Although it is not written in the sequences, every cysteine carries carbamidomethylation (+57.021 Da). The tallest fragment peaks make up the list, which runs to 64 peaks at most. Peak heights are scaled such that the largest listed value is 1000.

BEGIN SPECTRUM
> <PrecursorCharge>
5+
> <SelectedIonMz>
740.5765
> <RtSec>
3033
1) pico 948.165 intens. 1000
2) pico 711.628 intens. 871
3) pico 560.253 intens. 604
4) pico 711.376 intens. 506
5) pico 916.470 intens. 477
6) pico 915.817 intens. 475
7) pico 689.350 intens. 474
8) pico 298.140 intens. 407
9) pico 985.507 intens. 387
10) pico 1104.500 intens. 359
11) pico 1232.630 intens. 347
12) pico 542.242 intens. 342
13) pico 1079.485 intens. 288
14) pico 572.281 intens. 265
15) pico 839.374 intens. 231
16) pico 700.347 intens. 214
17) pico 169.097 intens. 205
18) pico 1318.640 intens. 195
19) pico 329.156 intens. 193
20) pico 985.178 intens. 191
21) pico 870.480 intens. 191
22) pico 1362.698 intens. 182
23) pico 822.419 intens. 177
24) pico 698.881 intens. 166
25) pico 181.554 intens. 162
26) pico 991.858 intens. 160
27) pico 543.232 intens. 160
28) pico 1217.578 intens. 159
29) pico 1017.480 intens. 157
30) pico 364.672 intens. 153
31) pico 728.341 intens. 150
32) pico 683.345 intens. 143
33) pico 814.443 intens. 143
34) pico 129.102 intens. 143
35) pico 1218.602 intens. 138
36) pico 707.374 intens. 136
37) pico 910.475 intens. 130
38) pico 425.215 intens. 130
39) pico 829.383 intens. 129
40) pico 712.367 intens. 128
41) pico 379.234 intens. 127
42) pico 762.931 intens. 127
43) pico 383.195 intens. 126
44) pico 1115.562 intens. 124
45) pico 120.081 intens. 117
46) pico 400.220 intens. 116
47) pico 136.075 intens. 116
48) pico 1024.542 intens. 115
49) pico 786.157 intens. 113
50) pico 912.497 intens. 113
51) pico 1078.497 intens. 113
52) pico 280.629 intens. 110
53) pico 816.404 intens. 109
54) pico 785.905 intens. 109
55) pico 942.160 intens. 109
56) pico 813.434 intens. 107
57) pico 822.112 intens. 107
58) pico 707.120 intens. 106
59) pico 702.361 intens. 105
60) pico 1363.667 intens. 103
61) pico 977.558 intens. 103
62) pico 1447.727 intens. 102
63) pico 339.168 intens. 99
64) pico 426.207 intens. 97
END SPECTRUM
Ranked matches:
#1 QSLACPAEPPALPHGLEKDQIKTLSTSEQFYSR: 90%
Modifications: only the fixed ones
Chemical formula: C162H256N44O53S
Theoretical neutral mass: 3697.8410 Da
Precursor mass error: +1.4 ppm
Explained intensity: 47%
Backbone bonds with an ion: 15 of 32
Source protein: Protein Shroom2 (SHROOM2, Q13796)
Protein positions: 1227-1259
Organism: Homo sapiens
Measured neutral mass: 3697.846 Da
Fragment matches: {"120.081": "imm. F", "136.075": "imm. Y", "169.097": "internal PA", "298.140": "internal PAE", "379.234": "internal PPAL", "383.195": "b4-17", "400.220": "b4", "425.215": "y3", "542.242": "b5-18", "543.232": "b5-17", "560.253": "b5", "572.281": "y4", "700.347": "y5", "728.341": "b7", "829.383": "y6", "839.374": "b8-18", "915.817": "y24(3+)", "948.165": "y25(3+)", "1017.480": "y8", "1104.500": "y9", "1115.562": "y19(2+)", "1217.578": "y10", "1218.602": "b12-17", "1232.630": "y21(2+)", "1318.640": "y11"}

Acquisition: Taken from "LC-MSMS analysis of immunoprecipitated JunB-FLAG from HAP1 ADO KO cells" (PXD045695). The material is from Homo sapiens. The protease used was trypsin. Instrument used: Orbitrap Eclipse. Fragmentation used: HCD.